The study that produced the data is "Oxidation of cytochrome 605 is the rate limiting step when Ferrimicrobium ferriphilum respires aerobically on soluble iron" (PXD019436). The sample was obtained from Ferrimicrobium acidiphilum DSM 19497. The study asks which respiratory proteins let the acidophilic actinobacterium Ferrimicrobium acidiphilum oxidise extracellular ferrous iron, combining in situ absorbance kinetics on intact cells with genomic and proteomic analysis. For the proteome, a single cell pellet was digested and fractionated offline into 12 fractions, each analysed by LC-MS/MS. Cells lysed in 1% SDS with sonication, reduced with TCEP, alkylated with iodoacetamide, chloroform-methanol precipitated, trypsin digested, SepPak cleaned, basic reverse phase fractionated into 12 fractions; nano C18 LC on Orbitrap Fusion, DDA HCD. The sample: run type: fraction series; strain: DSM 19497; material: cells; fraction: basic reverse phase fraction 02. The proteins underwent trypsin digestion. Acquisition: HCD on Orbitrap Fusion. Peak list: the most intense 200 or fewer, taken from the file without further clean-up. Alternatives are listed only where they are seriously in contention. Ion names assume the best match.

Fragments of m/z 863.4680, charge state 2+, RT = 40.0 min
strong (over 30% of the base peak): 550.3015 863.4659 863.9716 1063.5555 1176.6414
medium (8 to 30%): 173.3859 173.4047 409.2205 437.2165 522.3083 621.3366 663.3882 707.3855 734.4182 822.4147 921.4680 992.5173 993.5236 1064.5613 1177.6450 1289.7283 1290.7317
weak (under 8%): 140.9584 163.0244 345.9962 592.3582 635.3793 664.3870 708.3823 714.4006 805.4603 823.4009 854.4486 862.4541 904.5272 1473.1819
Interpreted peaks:
ion	m/z
a4	409.2205
b4	437.2165
a5	522.3083
b5	550.3015
b6	663.3882
b6 isotope	664.3870
y5	707.3855
y5 isotope	708.3823
b7	734.4182
b8	805.4603
y6	822.4147
parent++	863.4659
parent++ isotope	863.9716
b9	904.5272
y8	992.5173
y8 isotope	993.5236
y9	1063.5555
y9 isotope	1064.5613
y10	1176.6414
y10 isotope	1177.6450
y11	1289.7283
y11 isotope	1290.7317
Call: ALDHLLAAVDYQQLR (confidence 0.99)
Formula: C77H124N22O23 | Monoisotopic mass: 1724.9210 Da | Precursor error: +0.3 ppm | Matched intensity: 82% | Bonds covered: 7 of 14 | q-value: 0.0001 | From protein: Carbon monoxide dehydrogenase large chain (cutL4, A0A0D8FQ56) | Protein positions: 416-430 | Species: Ferrimicrobium acidiphilum